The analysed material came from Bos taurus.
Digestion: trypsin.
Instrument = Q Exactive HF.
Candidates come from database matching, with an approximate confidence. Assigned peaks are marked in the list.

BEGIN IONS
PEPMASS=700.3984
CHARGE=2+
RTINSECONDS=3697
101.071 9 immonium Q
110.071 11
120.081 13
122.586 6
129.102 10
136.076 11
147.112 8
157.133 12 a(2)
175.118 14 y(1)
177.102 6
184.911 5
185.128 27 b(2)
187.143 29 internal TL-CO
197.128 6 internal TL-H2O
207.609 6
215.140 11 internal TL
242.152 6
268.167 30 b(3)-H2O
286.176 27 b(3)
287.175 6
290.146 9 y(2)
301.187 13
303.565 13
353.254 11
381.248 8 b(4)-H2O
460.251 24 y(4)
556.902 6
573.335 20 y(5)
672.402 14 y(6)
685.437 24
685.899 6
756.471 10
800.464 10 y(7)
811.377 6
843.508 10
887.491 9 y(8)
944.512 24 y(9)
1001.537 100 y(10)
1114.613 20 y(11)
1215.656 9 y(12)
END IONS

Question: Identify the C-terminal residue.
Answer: R, that is, arginine.

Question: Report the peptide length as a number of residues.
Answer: 14 residues.

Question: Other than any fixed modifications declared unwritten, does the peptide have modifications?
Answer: None to report.

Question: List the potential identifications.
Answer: LATLGGSQVLGLDR - high

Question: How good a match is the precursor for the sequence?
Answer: Theoretical m/z = 700.3988, thus error = -0.6 ppm.

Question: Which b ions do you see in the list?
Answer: b2 and b3.

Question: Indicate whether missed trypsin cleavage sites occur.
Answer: None present.